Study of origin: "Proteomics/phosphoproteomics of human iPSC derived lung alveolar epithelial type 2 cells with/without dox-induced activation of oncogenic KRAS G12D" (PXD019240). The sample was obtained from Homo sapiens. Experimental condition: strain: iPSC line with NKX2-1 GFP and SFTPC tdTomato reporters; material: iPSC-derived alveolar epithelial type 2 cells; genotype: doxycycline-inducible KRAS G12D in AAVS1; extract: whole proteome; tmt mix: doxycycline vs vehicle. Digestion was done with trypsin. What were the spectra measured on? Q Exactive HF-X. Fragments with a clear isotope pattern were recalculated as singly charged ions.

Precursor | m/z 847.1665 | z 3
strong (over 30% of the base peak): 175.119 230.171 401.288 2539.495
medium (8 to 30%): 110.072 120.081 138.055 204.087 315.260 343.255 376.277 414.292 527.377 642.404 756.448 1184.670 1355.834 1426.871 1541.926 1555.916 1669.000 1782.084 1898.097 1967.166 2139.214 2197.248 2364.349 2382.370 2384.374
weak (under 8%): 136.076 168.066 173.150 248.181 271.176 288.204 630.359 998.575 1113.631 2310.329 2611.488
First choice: (+229.16)-IAIDNLEK(+229.16)AELLQGGDLLR
Reliability: near certain
Calculated mass: 2538.4787 Da; Backbone bonds with an ion: 16 of 18; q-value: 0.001; Taxon: Homo sapiens
Assignments:
mz,ion
175.119,y1
230.171,intact tag
271.176,y2-NH3
288.204,y2
315.260,a1
343.255,b1
401.288,y3
414.292,b2
527.377,b3
630.359,y6
642.404,b4
756.448,b5
998.575,b7
1113.631,y10
1184.670,y11
1355.834,b8
1426.871,b9
1541.926,y12
1555.916,b10
1669.000,b11
1782.084,b12
1898.097,y15
1967.166,b14
2139.214,b16
2197.248,y18
2539.495,prec